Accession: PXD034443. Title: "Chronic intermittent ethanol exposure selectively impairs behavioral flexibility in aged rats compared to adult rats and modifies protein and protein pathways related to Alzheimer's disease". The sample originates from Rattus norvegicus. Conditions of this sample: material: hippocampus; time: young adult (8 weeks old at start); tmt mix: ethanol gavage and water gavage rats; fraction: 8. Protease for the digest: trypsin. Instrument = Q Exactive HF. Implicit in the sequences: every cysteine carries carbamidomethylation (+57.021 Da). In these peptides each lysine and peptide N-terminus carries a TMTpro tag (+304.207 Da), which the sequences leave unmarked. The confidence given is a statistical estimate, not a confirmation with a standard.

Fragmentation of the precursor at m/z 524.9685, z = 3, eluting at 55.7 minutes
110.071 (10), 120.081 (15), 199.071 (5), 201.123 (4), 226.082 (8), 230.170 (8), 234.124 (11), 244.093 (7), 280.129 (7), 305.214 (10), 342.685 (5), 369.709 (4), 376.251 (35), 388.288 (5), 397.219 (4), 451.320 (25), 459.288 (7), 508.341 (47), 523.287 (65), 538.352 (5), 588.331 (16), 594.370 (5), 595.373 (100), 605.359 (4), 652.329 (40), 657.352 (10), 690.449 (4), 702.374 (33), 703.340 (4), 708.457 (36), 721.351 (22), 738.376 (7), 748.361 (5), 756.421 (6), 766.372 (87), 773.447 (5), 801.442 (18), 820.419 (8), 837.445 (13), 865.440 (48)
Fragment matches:
- 451.320: y1
- 508.341: y2
- 595.373: y3
- 708.457: y4
- 376.251: b1
- 523.287: b2
- 652.329: b3
- 766.372: b4
- 865.440: b5
- 690.449: y4-18
- 459.288: b2-64
- 588.331: b3-64
- 702.374: b4-64
- 748.361: b4-18
- 801.442: b5-64
- 738.376: a4
- 837.445: a5
- 201.123: internal LS
- 226.082: internal EN-18
- 244.093: internal EN
- 305.214: intact tag
Proposed sequence: AM(ox)ENVLSGK
Chance of being right: 99%
Calculated mass: 1571.8838 Da
Error: -0.1 ppm
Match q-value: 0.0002
Organism: Rattus norvegicus
Measured neutral mass: 1571.884 Da
Residues whose order the peaks leave open: none